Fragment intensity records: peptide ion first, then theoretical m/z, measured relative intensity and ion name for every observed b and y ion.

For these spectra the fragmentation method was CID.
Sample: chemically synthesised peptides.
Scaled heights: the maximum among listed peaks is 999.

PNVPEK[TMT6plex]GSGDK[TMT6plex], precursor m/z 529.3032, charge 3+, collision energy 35
212.103 130 b2
311.171 110 b3
376.276 40 y1
447.766 30 b6^2+
491.303 10 y2
519.793 20 b8^2+
548.324 30 y3
589.843 30 y7^2+
605.817 10 b10^2+
635.356 20 y4
638.369 999 y8^2+
687.903 110 y9^2+
692.378 30 y5
744.925 30 y10^2+

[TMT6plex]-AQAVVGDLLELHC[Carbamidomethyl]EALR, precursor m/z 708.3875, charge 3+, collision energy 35
288.203 30 y2
301.207 20 b1
359.240 110 y3
393.190 200 y6^2+
429.266 40 b2
449.732 150 y7^2+
488.283 140 y4
500.303 100 b3
514.253 80 y8^2+
570.795 170 y9^2+
599.371 460 b4
627.337 430 y10^2+
648.313 649 y5
684.851 70 y11^2+
698.440 280 b5
738.425 170 b12^2+
755.461 80 b6
762.896 50 y13^2+
785.372 949 y6
812.430 30 y14^2+
818.440 90 b13^2+
847.948 30 y15^2+
870.488 999 b7
882.961 210 b14^2+
898.456 450 y7
911.978 20 y16^2+
918.480 280 b15^2+
975.022 190 b16^2+
983.572 509 b8
1027.499 559 y8
1096.656 120 b9
1140.583 200 y9
1225.699 190 b10
1253.667 20 y10
1338.783 200 b11
1368.694 10 y11
1425.715 40 y12

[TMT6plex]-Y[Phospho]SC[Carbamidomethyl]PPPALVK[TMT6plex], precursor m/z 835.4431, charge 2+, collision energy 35
376.276 939 y1
378.763 120 y5^2+
473.200 240 b1
475.344 200 y2
475.815 50 y7^2+
555.831 20 y8^2+
560.232 80 b2
588.428 190 y3
599.347 40 y9^2+
659.465 60 y4
720.263 549 b3
756.518 400 y5
817.315 949 b4
853.571 220 y6
914.368 40 b5
950.624 999 y7
1011.421 10 b6
1082.458 160 b7
1110.654 90 y8
1195.542 180 b8
1197.686 160 y9
1294.610 400 b9

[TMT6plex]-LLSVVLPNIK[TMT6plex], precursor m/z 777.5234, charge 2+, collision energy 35
343.254 210 b1
376.276 200 y1
456.338 220 b2
489.360 120 y2
543.370 200 b3
603.403 40 y3
642.439 280 b4
700.456 999 y4
741.507 579 b5
813.540 360 y5
854.591 599 b6
912.608 280 y6
951.644 10 b7
1011.676 90 y7
1065.687 60 b8
1098.708 170 y8
1178.771 60 b9
1211.792 160 y9

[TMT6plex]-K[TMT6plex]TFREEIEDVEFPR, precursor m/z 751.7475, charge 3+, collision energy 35
272.172 10 y2
419.240 150 y3
496.326 30 b4^2+
548.283 10 y4
560.848 50 b5^2+
587.428 30 b1
625.369 140 b6^2+
631.799 10 y10^2+
647.351 420 y5
681.911 70 b7^2+
688.476 30 b2
709.849 30 y11^2+
762.378 40 y6
783.383 10 y12^2+
803.946 999 b9^2+
833.907 10 y13^2+
835.544 10 b3
853.480 80 b10^2+
891.421 20 y7
918.001 509 b11^2+
991.645 80 b4
1004.505 60 y8
1040.062 60 b13^2+
1133.547 20 y9
1262.590 20 y10

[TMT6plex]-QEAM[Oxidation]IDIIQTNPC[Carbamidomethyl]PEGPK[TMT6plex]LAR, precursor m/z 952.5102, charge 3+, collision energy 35
435.790 500 y6^2+
487.271 166 b2
548.837 166 y8^2+
677.379 999 y10^2+
734.401 333 y11^2+
784.924 166 y12^2+
870.572 333 y6
905.496 166 y14^2+
933.455 666 b6
962.038 333 y15^2+
1046.539 333 b7
1096.668 500 y8
1159.623 333 b8
1256.698 166 y9
1353.751 833 y10
1467.794 166 y11
1502.772 166 b11